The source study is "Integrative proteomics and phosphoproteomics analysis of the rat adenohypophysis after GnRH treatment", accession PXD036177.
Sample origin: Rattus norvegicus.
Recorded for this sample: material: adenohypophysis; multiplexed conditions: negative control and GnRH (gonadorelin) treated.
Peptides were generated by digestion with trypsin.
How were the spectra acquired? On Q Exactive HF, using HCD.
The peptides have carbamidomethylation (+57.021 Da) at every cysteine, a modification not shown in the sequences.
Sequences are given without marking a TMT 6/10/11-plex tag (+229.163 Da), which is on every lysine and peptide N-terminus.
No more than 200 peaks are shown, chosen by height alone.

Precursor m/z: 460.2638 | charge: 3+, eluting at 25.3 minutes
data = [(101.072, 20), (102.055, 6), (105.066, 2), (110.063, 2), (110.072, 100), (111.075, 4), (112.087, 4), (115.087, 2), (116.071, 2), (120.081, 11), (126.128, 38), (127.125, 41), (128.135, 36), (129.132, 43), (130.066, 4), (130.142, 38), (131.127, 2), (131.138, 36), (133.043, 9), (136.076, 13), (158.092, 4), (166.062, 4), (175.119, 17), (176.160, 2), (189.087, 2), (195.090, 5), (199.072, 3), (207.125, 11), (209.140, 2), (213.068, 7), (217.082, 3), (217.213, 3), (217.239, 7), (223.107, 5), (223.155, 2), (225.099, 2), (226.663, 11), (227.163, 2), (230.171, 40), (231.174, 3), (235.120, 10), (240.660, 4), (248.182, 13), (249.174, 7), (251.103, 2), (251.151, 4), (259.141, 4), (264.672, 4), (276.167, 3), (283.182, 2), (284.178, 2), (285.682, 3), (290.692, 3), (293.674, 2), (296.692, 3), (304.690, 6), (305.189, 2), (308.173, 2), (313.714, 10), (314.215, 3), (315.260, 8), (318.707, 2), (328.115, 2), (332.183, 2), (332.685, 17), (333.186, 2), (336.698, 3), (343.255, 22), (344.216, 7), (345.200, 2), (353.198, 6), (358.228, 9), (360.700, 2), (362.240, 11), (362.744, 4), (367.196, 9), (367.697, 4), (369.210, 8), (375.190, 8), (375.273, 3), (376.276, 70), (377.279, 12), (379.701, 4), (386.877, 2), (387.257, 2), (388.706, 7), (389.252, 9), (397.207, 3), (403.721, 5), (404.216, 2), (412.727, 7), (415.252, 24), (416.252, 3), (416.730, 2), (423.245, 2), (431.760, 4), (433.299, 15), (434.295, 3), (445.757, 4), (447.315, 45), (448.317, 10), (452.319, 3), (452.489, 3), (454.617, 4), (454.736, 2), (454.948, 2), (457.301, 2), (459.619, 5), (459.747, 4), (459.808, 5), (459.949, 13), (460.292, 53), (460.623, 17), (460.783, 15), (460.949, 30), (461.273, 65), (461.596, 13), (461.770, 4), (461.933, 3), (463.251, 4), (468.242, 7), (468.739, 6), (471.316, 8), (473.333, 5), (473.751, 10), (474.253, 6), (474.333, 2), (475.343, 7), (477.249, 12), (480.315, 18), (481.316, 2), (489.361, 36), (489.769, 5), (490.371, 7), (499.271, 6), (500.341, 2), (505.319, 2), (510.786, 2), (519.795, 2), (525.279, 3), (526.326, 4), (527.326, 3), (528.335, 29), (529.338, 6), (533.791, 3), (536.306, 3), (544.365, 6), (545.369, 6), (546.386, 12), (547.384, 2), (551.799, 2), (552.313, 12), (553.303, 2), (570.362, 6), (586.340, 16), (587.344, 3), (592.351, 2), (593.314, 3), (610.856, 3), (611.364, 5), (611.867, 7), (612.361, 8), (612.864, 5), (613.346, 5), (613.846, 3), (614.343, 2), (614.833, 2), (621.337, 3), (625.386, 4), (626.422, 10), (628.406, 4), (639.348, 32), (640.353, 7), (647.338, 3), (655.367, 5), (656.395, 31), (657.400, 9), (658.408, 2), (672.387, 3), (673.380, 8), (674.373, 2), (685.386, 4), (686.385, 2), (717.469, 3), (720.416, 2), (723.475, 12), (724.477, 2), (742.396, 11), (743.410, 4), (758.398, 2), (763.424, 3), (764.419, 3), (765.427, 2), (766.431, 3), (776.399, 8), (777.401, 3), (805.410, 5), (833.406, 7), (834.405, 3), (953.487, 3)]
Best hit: QLDSCVAK [0.99]
Modifications: only the fixed ones
Calculated monoisotopic mass: 1377.7692 Da
Mass error: +0.3 ppm
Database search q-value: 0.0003
Source protein: Protein FAM136A (Fam136a, B0BN94)
Position in protein: 106-113
Taxon: Rattus norvegicus
Measured neutral mass: 1377.770 Da
Residues whose order the peaks leave open: none
Peak assignments: 101.072 is imm. Q; 126.128 is reporter ion; 127.125 is reporter ion; 128.135 is reporter ion; 129.132 is reporter ion; 130.142 is reporter ion; 131.138 is reporter ion; 133.043 is imm. C(cam); 230.171 is cleaved tag; 231.174 is cleaved tag isotope; 345.200 is y4-NH3++; 358.228 is b1+; 376.276 is y1+; 377.279 is y1+ isotope; 388.706 is y5-NH3++; 447.315 is y2+; 448.317 is y2+ isotope; 454.736 is y6++; 471.316 is b2+; 546.386 is y3+; 586.340 is b3+; 587.344 is b3+ isotope; 655.367 is b4-H2O+; 673.380 is b4+; 805.410 is a5+; 833.406 is b5+; 834.405 is b5+ isotope
Probably mixed in: IHQESELHSYLTR, charge 4, m/z 461.25; its peaks: 175.119 is y1+; 276.167 is y2+; 389.252 is y3+; 480.315 is b2+; 552.313 is y4+; 639.348 is y5+; 953.487 is b6+